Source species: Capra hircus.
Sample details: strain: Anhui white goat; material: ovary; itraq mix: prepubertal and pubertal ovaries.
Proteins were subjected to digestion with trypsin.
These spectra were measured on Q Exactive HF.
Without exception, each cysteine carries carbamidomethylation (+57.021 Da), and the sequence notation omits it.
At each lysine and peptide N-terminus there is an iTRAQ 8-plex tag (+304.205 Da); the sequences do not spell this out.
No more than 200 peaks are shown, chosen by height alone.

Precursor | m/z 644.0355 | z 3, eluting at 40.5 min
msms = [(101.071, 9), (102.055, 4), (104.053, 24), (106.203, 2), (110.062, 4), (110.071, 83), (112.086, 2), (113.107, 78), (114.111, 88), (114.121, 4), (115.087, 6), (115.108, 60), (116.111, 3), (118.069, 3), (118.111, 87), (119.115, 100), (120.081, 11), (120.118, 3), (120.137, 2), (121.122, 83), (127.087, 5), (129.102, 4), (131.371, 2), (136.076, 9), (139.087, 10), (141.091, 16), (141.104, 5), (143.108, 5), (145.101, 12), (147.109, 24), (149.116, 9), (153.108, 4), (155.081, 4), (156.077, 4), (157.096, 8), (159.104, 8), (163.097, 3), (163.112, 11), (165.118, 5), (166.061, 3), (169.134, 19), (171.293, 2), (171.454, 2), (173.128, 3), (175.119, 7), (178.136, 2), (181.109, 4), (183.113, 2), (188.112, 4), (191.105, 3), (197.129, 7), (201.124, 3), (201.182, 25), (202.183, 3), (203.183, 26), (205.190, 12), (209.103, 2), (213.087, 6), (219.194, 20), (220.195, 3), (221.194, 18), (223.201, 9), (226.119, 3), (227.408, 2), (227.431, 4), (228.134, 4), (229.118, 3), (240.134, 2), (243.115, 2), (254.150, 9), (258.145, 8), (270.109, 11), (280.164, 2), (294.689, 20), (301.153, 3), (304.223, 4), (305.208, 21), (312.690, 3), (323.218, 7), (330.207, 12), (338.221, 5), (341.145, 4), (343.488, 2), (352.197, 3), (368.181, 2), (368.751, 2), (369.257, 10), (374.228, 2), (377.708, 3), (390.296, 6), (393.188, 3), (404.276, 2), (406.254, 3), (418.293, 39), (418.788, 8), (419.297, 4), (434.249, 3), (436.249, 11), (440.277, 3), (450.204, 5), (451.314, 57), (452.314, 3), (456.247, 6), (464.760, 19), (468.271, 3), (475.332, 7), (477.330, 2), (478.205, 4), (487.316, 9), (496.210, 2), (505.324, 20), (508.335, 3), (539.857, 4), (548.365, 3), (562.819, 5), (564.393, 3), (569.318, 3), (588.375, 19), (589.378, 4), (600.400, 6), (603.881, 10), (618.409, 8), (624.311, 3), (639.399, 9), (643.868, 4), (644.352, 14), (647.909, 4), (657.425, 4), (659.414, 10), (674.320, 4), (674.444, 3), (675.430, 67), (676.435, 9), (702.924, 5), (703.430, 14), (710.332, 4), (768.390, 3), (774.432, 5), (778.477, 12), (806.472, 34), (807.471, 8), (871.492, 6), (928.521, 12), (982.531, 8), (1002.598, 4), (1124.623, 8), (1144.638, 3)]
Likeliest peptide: ISLGMPVGPN(deam)AHK 0.99
PTMs: deamidation on N10
Formula: C72[13C]14H144N22[15N]2O23S
Calculated monoisotopic mass: 1929.0967 Da
Error: -6.2 ppm
Intensity explained: 69%
Bond coverage: 11 of 12
Observed mass: 1929.085 Da
Order not shown by the fragments: P6-V7
Fragment annotation: 451.314: y1, 588.375: y2, 294.689: y2++, 659.414: y3, 330.207: y3++, 774.432: y4, 871.492: y5, 436.249: y5++, 928.521: y6, 464.760: y6++, 1124.623: y8, 562.819: y8++, 418.293: b1, 505.324: b2, 618.409: b3, 675.430: b4, 806.472: b5, 1002.598: b7, 456.247: y6-NH3++, 487.316: b2-H2O, 600.400: b3-H2O, 657.425: b4-H2O, 390.296: a1, 477.330: a2, 778.477: a5, 127.087: internal-GP-CO, 129.102: internal-VG-CO, 155.081: internal-GP, 157.096: internal-VG, 169.134: internal-PV-CO, 173.128: internal-SL-CO, 181.109: internal-AH-CO, 183.113: internal-SL-H2O, 197.129: internal-PV, 201.124: internal-SL, 209.103: internal-AH, 213.087: internal-PN(deam), 240.134: internal-SLG-H2O, 254.150: internal-PVG, 258.145: internal-SLG, 270.109: internal-GPN(deam), 341.145: internal-GPN(deam)A, 104.053: imm M, 110.071: imm H, 305.208: tag ion, 113.107: tag reporter, 114.111: tag reporter, 114.121: tag reporter, 115.108: tag reporter, 116.111: tag reporter, 118.111: tag reporter, 119.115: tag reporter, 120.118: tag reporter, 121.122: tag reporter, 419.297: b1 M+1, 452.314: y1 M+1, 589.378: y2 M+1, 676.435: b4 M+1, 807.471: b5 M+1